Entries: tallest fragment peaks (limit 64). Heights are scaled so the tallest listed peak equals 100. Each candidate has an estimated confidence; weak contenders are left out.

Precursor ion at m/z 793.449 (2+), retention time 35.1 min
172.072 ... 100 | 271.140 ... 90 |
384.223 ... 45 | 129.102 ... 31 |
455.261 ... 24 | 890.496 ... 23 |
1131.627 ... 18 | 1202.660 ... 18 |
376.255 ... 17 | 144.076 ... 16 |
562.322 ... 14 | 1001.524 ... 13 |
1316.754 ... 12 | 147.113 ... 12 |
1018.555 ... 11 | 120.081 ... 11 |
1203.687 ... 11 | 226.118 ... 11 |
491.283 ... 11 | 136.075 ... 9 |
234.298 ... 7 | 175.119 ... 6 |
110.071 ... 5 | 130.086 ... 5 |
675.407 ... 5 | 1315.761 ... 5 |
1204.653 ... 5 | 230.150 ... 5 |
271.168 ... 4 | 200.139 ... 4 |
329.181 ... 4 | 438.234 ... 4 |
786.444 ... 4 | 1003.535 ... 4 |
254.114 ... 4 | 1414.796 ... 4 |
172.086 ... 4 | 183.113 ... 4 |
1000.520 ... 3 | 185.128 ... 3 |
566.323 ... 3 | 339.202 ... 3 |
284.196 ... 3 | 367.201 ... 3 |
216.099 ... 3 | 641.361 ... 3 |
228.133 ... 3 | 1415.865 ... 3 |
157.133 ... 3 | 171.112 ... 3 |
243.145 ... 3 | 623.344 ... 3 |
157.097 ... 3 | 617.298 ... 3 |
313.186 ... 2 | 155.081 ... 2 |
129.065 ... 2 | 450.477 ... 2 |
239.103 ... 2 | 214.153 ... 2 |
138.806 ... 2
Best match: [+43.0058]-QVLALQSQLADTKK
Confidence in the match: 99%
Mods: carbamylation on the N-terminus; Share of listed intensity explained: 78%; Bonds covered: 11 of 13; Protein match: Myosin-10 (MYH10, P35580)
Assigned peaks: 129.102 -> y1-H2O, 130.086 -> y1-NH3, 144.076 -> a1, 147.113 -> y1, 157.133 -> int. LA-CO, 172.072 -> b1, 185.128 -> int. LA, 216.099 -> int. QS, 230.150 -> int. TK, 243.145 -> a2, 254.114 -> b2-NH3, 271.140 -> b2, 284.196 -> int. VLA, 313.186 -> int. ALQ, 329.181 -> int. LQS, 367.201 -> b3-NH3, 376.255 -> y3, 384.223 -> b3, 438.234 -> b4-NH3, 455.261 -> b4, 491.283 -> y4, 562.322 -> y5, 566.323 -> y10++, 675.407 -> y6, 786.444 -> y7-NH3, 890.496 -> y8, 1001.524 -> y9-NH3, 1018.555 -> y9, 1131.627 -> y10, 1202.660 -> y11, 1315.761 -> y12

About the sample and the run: Source organism: Homo sapiens. Cleaved with trypsin. The experiment used HCD for fragmentation.